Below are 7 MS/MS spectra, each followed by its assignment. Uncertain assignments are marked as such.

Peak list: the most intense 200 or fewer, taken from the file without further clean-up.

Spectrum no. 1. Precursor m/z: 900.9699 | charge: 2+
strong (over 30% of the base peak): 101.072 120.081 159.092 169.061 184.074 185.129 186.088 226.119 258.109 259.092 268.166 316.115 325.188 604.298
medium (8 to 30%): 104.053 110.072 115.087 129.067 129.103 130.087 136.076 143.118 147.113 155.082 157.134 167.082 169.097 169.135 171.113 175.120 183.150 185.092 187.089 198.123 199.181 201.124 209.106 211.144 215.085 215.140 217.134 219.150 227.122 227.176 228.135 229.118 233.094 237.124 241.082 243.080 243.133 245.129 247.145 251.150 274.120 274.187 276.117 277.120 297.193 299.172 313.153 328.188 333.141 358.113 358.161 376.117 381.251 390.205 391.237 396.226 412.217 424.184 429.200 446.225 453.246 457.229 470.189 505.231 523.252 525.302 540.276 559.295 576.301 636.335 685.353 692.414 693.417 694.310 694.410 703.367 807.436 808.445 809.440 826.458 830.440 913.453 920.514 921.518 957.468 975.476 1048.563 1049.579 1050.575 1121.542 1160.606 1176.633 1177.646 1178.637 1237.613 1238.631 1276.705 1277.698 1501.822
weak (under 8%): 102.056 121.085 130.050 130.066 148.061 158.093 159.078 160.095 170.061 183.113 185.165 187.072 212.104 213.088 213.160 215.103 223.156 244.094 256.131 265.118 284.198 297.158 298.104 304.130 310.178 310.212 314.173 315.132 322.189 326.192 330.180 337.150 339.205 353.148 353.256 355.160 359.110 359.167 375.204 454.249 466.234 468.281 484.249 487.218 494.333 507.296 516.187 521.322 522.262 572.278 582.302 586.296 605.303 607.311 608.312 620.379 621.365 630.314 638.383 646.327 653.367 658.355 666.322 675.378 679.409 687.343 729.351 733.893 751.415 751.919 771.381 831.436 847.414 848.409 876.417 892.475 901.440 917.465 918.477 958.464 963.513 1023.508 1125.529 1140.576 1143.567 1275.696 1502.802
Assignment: VDLEFVQGSPAVLLGQE
Confidence: 0.99
Formula: C81H129N19O27 | Monoisotopic mass: 1799.9305 Da | Backbone bonds with an ion: 11 of 16 | Source protein: Phenylalanine--tRNA ligase alpha subunit (NCU05095, Q1K5N8)
Annotated peaks:
Q immonium: 101.072
E immonium: 102.056
F immonium: 120.081
F immonium iso1: 121.085
y1-18: 130.050
y1: 148.061
b2: 215.103
y2-18: 258.109
y2-17: 259.092
y2: 276.117
b3-18: 310.178
y3-18: 315.132
y3-17: 316.115
b3: 328.188
y3: 333.141
y4-17: 429.200
y4: 446.225
b4: 457.229
a5: 576.301
b5: 604.298
b5 iso1: 605.303
b6-18: 685.353
b6: 703.367
b9-18: 957.468
b9-18 iso1: 958.464
b9: 975.476
b11: 1143.567

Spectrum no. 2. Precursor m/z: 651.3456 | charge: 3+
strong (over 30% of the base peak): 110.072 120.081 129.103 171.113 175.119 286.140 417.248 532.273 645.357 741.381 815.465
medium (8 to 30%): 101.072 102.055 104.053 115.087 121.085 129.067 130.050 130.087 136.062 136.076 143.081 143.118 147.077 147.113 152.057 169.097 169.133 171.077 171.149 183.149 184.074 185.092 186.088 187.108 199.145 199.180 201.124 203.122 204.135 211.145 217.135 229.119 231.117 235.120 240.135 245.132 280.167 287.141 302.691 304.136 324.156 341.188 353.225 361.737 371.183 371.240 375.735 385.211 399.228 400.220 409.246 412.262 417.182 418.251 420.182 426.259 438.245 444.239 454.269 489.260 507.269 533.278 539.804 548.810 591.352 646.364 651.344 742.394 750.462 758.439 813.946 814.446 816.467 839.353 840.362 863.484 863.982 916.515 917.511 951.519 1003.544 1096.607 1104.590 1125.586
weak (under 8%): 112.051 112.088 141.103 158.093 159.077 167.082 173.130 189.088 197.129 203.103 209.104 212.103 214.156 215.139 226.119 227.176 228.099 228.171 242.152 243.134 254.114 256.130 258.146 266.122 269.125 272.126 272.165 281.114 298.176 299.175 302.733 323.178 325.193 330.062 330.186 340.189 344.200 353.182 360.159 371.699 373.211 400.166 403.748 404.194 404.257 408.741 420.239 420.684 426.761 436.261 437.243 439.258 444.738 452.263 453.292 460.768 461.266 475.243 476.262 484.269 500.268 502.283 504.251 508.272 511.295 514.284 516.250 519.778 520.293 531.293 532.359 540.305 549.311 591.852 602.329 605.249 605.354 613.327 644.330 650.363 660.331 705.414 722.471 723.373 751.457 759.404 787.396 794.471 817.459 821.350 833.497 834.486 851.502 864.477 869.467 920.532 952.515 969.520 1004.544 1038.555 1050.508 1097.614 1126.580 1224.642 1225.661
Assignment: KVS(ph)RPSLTSTGLIDIER
Confidence: 0.50
Close rivals: KVSRPS(ph)LTSTGLIDIER [0.45]
These differ only in where the modification sits.
Source protein: Cytokinesis inhibitor byr4 (NCU01584, V5IR46)
Annotated peaks under the best match:
E immonium: 102.055
R-17 immonium: 112.088
y1-17: 158.093
y1: 175.119
b2-17: 211.145
b2: 228.171
int(PSL-18): 280.167
int(PSL): 298.176
b7-98^2: 375.735
y3-17: 400.220
y3: 417.248
y3 iso1: 418.251
b8-98^2: 426.259
b8-98^2 iso1: 426.761
b4-98: 453.292
b8^2: 475.243
y4: 532.273
y4 iso1: 533.278
b11-98^2: 548.810
b11-98^2 iso1: 549.311
b12-98^2: 605.354
y5: 645.357
y5 iso1: 646.364
prec^3: 651.344
b7-98: 750.462
y6: 758.439
y15-98^2: 813.946
y15-98^2 iso1: 814.446
y7: 815.465
y7 iso1: 816.467
y16-98^2: 863.484
y16-98^2 iso1: 863.982
y16-98^2 iso2: 864.477
y8: 916.515
y8 iso1: 917.511
y9: 1003.544
y9 iso1: 1004.544
b11-98: 1096.607
b11-98 iso1: 1097.614
y10: 1104.590

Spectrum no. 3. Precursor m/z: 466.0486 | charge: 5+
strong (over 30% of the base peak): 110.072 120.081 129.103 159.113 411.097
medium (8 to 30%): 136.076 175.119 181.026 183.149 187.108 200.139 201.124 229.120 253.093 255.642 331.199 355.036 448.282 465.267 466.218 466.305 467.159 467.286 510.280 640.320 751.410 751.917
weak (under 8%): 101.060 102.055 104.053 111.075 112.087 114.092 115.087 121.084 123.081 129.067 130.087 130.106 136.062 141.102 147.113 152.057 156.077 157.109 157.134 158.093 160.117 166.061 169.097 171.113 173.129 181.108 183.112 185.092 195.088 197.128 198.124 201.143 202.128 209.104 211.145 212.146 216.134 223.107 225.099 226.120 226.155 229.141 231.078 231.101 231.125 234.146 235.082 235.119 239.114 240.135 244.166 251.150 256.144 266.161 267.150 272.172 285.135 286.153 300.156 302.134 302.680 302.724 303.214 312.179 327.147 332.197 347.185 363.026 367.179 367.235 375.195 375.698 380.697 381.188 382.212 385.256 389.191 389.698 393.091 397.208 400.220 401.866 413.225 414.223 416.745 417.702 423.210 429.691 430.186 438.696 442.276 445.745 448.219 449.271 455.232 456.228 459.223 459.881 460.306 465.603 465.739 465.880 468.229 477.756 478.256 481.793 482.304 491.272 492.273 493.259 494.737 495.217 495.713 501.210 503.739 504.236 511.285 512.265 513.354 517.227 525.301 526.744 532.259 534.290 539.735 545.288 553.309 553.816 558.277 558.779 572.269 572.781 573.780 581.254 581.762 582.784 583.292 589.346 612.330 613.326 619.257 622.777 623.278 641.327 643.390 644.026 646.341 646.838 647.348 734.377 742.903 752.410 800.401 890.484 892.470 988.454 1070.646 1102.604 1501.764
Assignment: ISVDIAKPIADSKPQHKS(ph)PSK
Confidence: 0.90
Formula: C99H169N28O34P | Monoisotopic mass: 2325.2094 Da | Backbone bonds with an ion: 7 of 20 | Source protein: Multiple RNA-binding domain-containing protein 1 (mrd-1, Q7SG09)
Annotated peaks:
H immonium: 110.072
H immonium iso1: 111.075
y1-18: 129.103
y1-17: 130.087
y1-18 iso1: 130.106
y1: 147.113
a2: 173.129
b2-18: 183.112
b2: 201.124
b2 iso1: 202.128
y2-18: 216.134
y2: 234.146
int(DIA): 300.156
int(SVD): 302.134
y3: 331.199
b4-18: 397.208
y4-98: 400.220
y10^3: 401.866
y8-98^2: 445.745
int(KPQH): 491.272
y8^2: 494.737
b11-17^2: 553.816
y12-98^2: 646.341
y12-98^2 iso1: 646.838
y14-98^2: 751.410
y14-98^2 iso1: 751.917
y14^2: 800.401
y8-98: 890.484

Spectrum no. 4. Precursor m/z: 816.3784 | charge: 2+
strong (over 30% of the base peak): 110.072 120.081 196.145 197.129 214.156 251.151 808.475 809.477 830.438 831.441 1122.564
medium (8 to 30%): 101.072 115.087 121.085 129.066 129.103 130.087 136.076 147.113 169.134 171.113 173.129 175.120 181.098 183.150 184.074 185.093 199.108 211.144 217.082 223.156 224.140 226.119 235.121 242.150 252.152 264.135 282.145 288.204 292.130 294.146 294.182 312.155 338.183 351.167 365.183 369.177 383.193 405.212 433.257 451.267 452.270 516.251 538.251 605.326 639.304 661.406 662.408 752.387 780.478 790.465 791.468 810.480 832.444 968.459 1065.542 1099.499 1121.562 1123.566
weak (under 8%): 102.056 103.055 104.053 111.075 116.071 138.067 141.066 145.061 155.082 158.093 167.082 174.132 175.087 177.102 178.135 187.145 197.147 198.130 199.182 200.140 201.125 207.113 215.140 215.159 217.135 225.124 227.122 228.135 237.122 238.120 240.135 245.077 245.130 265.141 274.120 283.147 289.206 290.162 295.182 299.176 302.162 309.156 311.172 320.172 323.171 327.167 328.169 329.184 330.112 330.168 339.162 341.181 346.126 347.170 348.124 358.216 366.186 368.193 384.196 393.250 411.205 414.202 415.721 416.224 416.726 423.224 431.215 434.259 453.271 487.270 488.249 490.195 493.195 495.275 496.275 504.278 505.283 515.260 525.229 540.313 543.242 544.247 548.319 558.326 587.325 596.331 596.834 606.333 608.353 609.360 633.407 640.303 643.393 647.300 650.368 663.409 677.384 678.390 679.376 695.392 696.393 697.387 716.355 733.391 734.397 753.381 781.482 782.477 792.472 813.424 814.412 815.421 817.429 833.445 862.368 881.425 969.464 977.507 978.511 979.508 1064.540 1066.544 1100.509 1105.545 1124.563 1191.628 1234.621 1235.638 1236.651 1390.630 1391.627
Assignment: QISGFMSEITDEFK
Confidence: 0.90
Formula: C72H110N16O25S | Monoisotopic mass: 1630.7549 Da | Backbone bonds with an ion: 11 of 13 | Source protein: Coatomer subunit gamma (NCU01992, Q7SFN9)
Annotated peaks:
a1: 101.072
E immonium: 102.056
M immonium: 104.053
F immonium: 120.081
F immonium iso1: 121.085
y1-18: 129.103
y1-17: 130.087
y1: 147.113
a2: 214.156
a2 iso1: 215.159
b2-18: 224.140
b2-17: 225.124
b2: 242.150
int(SGF-18): 274.120
int(SGF): 292.130
y2: 294.182
y2 iso1: 295.182
b3-18: 311.172
b3-17: 312.155
b3: 329.184
int(MSE-18): 330.112
int(SEI): 330.168
int(TDE): 346.126
int(MSE): 348.124
b4-18: 368.193
b4-17: 369.177
y3-18: 405.212
y3: 423.224
int(SEIT): 431.215
int(TDEF): 493.195
b5-18: 515.260
b5-17: 516.251
y4: 538.251
y5: 639.304
y5 iso1: 640.303
y6: 752.387
y7: 881.425
y8: 968.459
y8 iso1: 969.464
y9: 1099.499
y9 iso1: 1100.509
y12: 1390.630
y12 iso1: 1391.627

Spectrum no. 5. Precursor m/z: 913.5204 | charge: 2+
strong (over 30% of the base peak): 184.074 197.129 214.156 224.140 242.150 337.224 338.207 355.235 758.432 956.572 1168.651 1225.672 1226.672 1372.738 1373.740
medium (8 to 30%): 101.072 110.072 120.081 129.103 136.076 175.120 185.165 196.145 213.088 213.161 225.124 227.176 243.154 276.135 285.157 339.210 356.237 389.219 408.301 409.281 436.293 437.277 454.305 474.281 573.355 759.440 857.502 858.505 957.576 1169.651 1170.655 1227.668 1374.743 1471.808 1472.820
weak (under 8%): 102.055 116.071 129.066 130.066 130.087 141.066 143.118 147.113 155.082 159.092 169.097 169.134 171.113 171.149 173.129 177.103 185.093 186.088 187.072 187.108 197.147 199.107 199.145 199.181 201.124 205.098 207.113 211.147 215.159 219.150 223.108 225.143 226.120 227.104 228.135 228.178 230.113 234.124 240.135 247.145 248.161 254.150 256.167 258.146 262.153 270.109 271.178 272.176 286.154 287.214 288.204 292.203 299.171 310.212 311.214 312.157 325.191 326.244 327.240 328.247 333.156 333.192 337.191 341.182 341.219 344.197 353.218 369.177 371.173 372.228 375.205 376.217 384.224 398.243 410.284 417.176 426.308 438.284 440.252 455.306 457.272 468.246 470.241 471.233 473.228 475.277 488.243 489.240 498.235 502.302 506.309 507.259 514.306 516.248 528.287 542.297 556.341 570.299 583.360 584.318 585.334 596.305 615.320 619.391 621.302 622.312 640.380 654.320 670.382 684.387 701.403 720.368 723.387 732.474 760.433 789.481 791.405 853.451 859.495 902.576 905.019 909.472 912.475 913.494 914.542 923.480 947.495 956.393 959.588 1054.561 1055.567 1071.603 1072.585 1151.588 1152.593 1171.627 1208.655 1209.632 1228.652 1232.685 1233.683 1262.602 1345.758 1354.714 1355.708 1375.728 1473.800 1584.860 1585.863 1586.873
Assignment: QLLVFGPDVVGQVWIR
Confidence: 0.99
Formula: C87H136N22O21 | Monoisotopic mass: 1825.0250 Da | Backbone bonds with an ion: 14 of 15 | Source protein: N-acetyltransferase domain-containing protein (NCU04996, Q7RW52)
Annotated peaks:
a1: 101.072
F immonium: 120.081
int(GP): 155.082
W immonium: 159.092
int(VV-28): 171.149
y1: 175.120
int(FG-28): 177.103
int(PD-28): 185.093
int(LV-28): 185.165
int(GQ): 186.088
int(VV): 199.145
int(LL-28): 199.181
int(FG): 205.098
int(PD): 213.088
int(LV): 213.161
a2: 214.156
a2 iso1: 215.159
int(VF-28): 219.150
b2-18: 224.140
b2-17: 225.124
b2-18 iso1: 225.143
int(LL): 227.176
int(QV): 228.135
int(LL) iso1: 228.178
b2: 242.150
b2 iso1: 243.154
int(VF): 247.145
int(VVG): 256.167
int(GPD): 270.109
y2-17: 271.178
int(VGQ): 285.157
int(VW): 286.154
y2: 288.204
int(PDV): 312.157
int(LLV): 326.244
a3: 327.240
b3-18: 337.224
b3-17: 338.207
b3-17 iso1: 339.210
b3: 355.235
b3 iso1: 356.237
int(GPDV): 369.177
int(VVGQ): 384.224
int(FGPD): 417.176
a4: 426.308
b4-18: 436.293
b4-17: 437.277
b4-17 iso1: 438.284
b4: 454.305
b4 iso1: 455.306
int(PDVVG): 468.246
int(GQVW): 471.233
y3: 474.281
y4: 573.355
b5-18: 583.360
int(PDVVGQ): 596.305
b6-18: 640.380
y5-17: 684.387
y5: 701.403
y6: 758.432
y6 iso1: 759.440
b8-17: 853.451
y7: 857.502
y7 iso1: 858.505
prec-17^2: 905.019
y8: 956.572
y8 iso1: 957.576
y9-17: 1054.561
y9-17 iso1: 1055.567
y9: 1071.603
y10: 1168.651
y10 iso1: 1169.651
y10 iso2: 1170.655
y11-17: 1208.655
y11: 1225.672
y11 iso1: 1226.672
y11 iso2: 1227.668
y12-18: 1354.714
y12-17: 1355.708
y12: 1372.738
y12 iso1: 1373.740
y12 iso2: 1374.743
y13: 1471.808
y13 iso1: 1472.820

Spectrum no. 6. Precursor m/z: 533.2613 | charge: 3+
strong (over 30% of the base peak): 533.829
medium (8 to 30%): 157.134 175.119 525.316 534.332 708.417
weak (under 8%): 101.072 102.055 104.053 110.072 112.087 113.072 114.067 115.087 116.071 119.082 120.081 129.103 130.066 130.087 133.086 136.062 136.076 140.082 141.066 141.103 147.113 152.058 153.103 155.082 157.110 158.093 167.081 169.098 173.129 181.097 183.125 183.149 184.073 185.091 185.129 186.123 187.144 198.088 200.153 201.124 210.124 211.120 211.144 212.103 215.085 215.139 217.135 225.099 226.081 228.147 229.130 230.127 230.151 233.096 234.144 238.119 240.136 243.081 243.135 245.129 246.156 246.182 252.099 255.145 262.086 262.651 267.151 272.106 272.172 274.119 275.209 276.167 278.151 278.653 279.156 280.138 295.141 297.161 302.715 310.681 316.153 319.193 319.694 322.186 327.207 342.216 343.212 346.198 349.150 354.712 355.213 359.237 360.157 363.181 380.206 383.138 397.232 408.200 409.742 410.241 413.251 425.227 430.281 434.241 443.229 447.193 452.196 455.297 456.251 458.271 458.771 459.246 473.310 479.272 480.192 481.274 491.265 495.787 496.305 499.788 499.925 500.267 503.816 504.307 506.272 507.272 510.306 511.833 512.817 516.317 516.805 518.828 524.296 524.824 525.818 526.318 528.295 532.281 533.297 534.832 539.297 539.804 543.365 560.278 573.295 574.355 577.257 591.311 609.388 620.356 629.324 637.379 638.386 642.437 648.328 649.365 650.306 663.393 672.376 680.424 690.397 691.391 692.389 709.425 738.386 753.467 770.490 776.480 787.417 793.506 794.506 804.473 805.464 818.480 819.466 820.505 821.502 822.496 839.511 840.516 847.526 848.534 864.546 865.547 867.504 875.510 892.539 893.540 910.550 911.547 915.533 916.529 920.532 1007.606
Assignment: ALEMGT(ph)PPFTPTKK
Confidence: 0.90
Formula: C69H113N16O23PS | Monoisotopic mass: 1596.7623 Da | Backbone bonds with an ion: 7 of 13 | Source protein: Histone-lysine N-methyltransferase set9 (hlm-1, Q7SBJ9)
Annotated peaks:
E immonium: 102.055
M immonium: 104.053
F immonium: 120.081
y1-18: 129.103
y1-17: 130.087
y1: 147.113
a2: 157.134
b2: 185.129
y2: 275.209
y7^2: 409.742
y4-18: 455.297
y8^2: 458.271
y8^2 iso1: 458.771
y4: 473.310
y9-98^2: 499.788
y10-98^2: 528.295
y5: 574.355
y7: 818.480
y8: 915.533
y8 iso1: 916.529

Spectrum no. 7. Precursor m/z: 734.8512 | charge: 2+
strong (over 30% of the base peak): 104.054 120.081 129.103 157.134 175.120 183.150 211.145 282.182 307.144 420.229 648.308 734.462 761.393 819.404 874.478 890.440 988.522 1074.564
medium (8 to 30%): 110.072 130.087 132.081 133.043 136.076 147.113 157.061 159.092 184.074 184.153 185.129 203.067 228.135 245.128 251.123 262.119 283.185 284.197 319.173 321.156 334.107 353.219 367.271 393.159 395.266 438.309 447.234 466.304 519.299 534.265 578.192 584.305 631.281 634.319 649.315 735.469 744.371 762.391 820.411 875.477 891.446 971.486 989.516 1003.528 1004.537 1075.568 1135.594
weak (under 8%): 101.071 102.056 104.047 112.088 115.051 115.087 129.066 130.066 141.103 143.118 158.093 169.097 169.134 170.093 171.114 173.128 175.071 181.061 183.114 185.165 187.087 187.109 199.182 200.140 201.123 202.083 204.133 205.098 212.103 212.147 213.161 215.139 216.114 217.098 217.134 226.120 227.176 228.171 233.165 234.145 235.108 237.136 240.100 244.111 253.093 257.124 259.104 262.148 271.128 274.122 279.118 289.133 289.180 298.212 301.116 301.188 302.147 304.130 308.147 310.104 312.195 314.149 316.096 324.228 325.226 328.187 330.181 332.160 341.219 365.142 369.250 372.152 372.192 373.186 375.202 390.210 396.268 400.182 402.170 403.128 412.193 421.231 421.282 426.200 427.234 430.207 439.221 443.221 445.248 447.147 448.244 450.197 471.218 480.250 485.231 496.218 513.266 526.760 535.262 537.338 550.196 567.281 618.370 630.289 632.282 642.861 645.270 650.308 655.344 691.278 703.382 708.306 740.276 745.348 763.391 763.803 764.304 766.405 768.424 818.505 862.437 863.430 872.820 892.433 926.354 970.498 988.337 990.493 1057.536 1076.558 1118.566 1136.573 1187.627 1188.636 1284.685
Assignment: SDMFNLLNSGAGSR
Confidence: 0.90
Formula: C60H97N19O22S | Monoisotopic mass: 1467.6776 Da | Backbone bonds with an ion: 12 of 13 | Source protein: Small ribosomal subunit protein bS18m (rsm18, Q1K8E0)
Annotated peaks:
M immonium: 104.054
R-17 immonium: 112.088
F immonium: 120.081
y1-17: 158.093
a2: 175.071
y1: 175.120
b2: 203.067
y2-17: 245.128
int(NSG): 259.104
y2: 262.148
y3-17: 302.147
b3-18: 316.096
y3: 319.173
b3: 334.107
int(NLL): 341.219
y8-18^2: 372.192
y4-17: 373.186
int(FNL): 375.202
y4: 390.210
int(MFN): 393.159
y5-17: 430.207
y5: 447.234
y6: 534.265
b5-17: 578.192
y7-17: 631.281
y7-17 iso1: 632.282
y7: 648.308
y7 iso1: 649.315
b6-17: 691.278
b6: 708.306
y8-17: 744.371
y8: 761.393
y8 iso1: 762.391
y8 iso2: 763.391
y9: 874.478
y9 iso1: 875.477
y10-17: 971.486
y10: 988.522
y11-17: 1118.566
y11: 1135.594

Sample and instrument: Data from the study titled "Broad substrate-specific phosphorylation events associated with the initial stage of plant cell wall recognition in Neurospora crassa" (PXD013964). Taxonomy: Neurospora crassa. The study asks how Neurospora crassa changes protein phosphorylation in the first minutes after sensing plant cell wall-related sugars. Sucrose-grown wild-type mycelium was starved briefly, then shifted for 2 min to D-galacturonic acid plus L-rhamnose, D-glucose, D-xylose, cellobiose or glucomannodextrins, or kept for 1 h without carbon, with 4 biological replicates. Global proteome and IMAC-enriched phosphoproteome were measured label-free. Proteins were cut into peptides with trypsin. Instrument | Q Exactive.